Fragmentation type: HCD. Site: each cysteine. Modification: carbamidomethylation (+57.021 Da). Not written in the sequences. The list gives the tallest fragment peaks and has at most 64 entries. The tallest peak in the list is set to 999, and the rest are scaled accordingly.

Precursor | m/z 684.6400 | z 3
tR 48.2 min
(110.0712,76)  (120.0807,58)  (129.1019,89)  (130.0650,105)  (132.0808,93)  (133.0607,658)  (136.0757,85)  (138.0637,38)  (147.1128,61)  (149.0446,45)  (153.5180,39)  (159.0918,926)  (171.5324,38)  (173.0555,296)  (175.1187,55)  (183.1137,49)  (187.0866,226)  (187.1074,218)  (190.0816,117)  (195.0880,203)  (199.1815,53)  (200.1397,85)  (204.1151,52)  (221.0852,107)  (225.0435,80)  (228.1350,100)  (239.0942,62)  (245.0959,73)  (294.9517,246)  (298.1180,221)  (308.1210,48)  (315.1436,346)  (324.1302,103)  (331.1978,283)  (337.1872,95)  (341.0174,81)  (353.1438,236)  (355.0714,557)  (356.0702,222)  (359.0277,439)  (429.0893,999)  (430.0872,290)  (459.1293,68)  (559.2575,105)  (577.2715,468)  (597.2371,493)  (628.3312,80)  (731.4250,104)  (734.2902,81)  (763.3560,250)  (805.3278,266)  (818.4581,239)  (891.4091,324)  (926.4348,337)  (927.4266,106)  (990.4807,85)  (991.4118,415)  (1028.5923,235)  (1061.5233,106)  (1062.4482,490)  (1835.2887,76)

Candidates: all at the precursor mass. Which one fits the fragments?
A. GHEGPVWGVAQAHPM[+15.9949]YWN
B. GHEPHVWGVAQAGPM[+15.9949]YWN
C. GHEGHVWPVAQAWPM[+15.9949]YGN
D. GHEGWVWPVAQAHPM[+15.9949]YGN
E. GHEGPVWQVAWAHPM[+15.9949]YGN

E, peptide GHEGPVWQVAWAHPM[+15.9949]YGN. Tally of matched b and y ions: 7 for A, 3 for B, 6 for C, 8 for D and 15 for E.

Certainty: strong
Annotated peaks:
133.0607: y1
190.0816: y2
353.1438: y3
597.2371: y5
734.2902: y6
805.3278: y7
991.4118: y8
1062.4482: y9
195.0880: b2
324.1302: b3
577.2715: b6
763.3560: b7
891.4091: b8
990.4807: b9
1061.5233: b10
173.0555: y2-NH3
559.2575: b6-H2O
200.1397: internal QV-CO
228.1350: internal QV
245.0959: internal PM[+15.9949]
315.1436: internal WQ
110.0712: H immonium
136.0757: Y immonium
159.0918: W immonium